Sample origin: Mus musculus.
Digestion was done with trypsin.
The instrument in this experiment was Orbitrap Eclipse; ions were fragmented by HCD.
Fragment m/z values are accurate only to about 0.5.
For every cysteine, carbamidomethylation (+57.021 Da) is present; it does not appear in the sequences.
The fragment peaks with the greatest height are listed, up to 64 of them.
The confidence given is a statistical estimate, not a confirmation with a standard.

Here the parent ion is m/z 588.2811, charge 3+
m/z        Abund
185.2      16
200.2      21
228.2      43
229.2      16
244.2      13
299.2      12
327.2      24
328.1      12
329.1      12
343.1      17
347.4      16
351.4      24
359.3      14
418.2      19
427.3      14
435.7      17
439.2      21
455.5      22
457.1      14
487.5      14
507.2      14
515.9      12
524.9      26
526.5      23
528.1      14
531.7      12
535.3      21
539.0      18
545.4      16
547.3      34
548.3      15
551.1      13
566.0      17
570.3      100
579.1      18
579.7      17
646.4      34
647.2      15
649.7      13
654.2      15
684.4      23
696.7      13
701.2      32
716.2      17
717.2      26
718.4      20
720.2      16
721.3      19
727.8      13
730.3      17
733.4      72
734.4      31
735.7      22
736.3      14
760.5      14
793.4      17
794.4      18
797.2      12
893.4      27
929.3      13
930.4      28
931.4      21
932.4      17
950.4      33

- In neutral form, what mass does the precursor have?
  Computed: 1761.821 Da. Method: (m/z − 1.00728) × 3.

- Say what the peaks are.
  347.4 y3 +TVK, 418.2 y4 +A, 547.3 y5 +E, 646.4 y6 +V, 733.4 y7 +S, 893.4 y8 +C, 950.4 y9 +G, 228.2 b2 +VQ, 327.2 b3 +V, 570.3 b5 +QD, 684.4 b6 +N, 435.7 b8++ +EG, 515.9 b9++ +C, 299.2 a3, 548.3 y5 isotope, 734.4 y7 isotope

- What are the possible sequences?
  VQVQDNEGCSVEATVK - 99%

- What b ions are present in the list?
  b2, b3, b5, b6, b8 and b9.